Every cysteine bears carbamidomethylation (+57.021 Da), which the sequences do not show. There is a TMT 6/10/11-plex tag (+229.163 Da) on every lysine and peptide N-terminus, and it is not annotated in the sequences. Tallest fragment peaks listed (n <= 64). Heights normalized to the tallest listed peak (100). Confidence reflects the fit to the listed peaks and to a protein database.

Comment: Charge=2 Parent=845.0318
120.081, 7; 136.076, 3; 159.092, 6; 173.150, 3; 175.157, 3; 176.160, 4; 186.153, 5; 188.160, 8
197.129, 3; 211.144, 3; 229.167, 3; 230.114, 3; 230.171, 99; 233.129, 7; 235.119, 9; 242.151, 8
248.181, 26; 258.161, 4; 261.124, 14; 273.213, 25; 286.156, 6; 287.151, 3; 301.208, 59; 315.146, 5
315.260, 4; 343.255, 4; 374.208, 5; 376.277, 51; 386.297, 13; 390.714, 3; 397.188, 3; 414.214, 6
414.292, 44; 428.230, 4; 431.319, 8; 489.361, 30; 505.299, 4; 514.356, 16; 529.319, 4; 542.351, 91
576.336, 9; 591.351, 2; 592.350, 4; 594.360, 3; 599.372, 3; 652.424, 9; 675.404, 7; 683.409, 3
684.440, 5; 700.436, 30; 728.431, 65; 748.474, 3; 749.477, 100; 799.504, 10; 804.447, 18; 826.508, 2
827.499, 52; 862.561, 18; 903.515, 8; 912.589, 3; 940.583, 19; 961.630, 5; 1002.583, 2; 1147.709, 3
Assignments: immonium Y = 136.076; immonium W = 159.092; int IP = 211.144; tag ion = 230.171; int PY-CO = 233.129; int LQ = 242.151; int WV-CO = 258.161; int PY = 261.124; a1 = 273.213; int WV = 286.156; int QW-CO = 287.151; b1 = 301.208; int QW = 315.146; int IPY = 374.208; y1 = 376.277; a2 = 386.297; int QWV = 414.214; b2 = 414.292; int LQW = 428.230; y2 = 489.361; a3 = 514.356; b3 = 542.351; y3 = 652.424; a4 = 700.436; b4 = 728.431; y4 = 749.477; a5 = 799.504; b5 = 827.499; y5 = 862.561; a6 = 912.589; b6 = 940.583; y6 = 961.630; y7 = 1147.709
Proposed peptide: ALQWVIPYIK (99%)
PTMs: only the fixed ones; Molecular formula: C78[13C]8H135N15[15N]2O17; Monoisotopic mass: 1688.0431 Da; Precursor mass error: +3.5 ppm; Bonds covered: 9 of 9; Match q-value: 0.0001; Protein: CAAX box 1 homolog A (Human) (Rtl8b, Q9D1F0); Organism: Mus musculus; Neutral mass: 1688.049 Da

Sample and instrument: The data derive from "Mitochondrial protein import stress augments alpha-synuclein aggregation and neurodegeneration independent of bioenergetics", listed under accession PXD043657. Sample origin: Mus musculus. Digestion protease: trypsin. Instrument of acquisition: Orbitrap Fusion Lumos.